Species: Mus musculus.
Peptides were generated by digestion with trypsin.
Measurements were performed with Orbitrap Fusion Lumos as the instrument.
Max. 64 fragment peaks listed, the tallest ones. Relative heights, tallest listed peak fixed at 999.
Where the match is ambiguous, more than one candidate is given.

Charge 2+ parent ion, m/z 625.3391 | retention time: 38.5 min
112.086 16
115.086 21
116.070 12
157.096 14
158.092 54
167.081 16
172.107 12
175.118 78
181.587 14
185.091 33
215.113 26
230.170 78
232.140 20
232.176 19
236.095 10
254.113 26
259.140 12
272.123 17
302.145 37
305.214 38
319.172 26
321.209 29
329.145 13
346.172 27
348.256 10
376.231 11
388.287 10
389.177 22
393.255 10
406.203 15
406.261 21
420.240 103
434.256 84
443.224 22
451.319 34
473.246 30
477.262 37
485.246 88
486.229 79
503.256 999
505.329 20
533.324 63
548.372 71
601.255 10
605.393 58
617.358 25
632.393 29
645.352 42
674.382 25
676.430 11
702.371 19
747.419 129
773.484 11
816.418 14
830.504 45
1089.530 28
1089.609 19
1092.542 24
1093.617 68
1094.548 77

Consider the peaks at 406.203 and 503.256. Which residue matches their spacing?
The residue mass of proline (P) is 97.053, which matches the gap of 97.053.

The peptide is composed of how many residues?
Peptide length = 9 residues.

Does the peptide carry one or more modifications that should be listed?
Yes. Modification(s): a TMTpro tag on the N-terminus.

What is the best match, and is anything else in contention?
(+304.21)-EVVDPSSGR
Chance of being right: 0.99

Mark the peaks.
503.26 -> y5 | 747.42 -> b4 | 485.25 -> y5-H2O | 434.26 -> b1 | 486.23 -> y5-NH3 | 175.12 -> y1 | 533.32 -> b2 | 158.09 -> y1-NH3 | 305.21 -> cleaved tag | 302.15 -> y3-NH3 | 185.09 -> internal PS | 632.39 -> b3 | 215.11 -> y2-NH3 | 319.17 -> y3 | 254.11 -> internal PSS-H2O | 389.18 -> y4-NH3 | 406.26 -> a1 | 232.14 -> y2 | 505.33 -> a2 | 272.12 -> internal PSS | 112.09 -> imm(R-NH3) | 167.08 -> internal PS-H2O | 406.20 -> y4 | 157.10 -> internal PS-CO | 816.42 -> y8 | 329.15 -> internal PSSG | 601.26 -> y6-NH3
Likely interfering peptide: (+304.21)-DGPAGPK(+304.21) (2+, m/z 625.37): 451.32 -> y1 | 477.26 -> b2 | 548.37 -> y2 | 605.39 -> y3 | 645.35 -> b4 | 676.43 -> y4 | 702.37 -> b5 | 773.48 -> y5 | 830.50 -> y6